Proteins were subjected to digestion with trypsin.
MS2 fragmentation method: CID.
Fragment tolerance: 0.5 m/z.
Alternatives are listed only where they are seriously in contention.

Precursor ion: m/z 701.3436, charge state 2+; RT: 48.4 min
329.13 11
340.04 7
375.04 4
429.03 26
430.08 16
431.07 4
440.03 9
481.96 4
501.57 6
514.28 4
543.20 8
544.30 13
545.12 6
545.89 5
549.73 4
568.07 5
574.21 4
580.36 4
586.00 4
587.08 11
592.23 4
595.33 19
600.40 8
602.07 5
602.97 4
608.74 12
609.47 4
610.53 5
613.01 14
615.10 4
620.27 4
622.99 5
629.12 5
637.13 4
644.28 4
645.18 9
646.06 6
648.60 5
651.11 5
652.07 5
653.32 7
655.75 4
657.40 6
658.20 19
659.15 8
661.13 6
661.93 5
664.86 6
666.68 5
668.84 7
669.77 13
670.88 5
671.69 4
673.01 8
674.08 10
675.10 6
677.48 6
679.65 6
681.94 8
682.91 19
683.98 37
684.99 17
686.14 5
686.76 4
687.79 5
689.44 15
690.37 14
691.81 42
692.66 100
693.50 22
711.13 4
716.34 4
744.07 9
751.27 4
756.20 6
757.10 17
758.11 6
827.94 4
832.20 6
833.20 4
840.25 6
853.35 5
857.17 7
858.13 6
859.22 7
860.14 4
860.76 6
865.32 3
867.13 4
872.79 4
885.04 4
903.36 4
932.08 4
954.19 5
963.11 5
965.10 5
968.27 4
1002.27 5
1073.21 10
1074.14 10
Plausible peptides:
* (ac)-ANDAMIVTNTPGR (99%)
Chemical formula: C57H96N18O21S
Theoretical neutral mass: 1400.6718 Da
Precursor mass error: +0.6 ppm
Bond coverage: 5 of 12
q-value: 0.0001
Neutral mass: 1400.673 Da
Residues whose order the peaks leave open: A1-M5, N9-T10, P11-R13
Ion assignments: 692.66 precursor-H2O++; 429.03 y8++; 658.20 b6; 757.10 b7; 544.30 y5; 329.13 y3; 1073.21 b10; 744.07 y7; 645.18 y6; 659.15 b6 isotope; 758.11 b7 isotope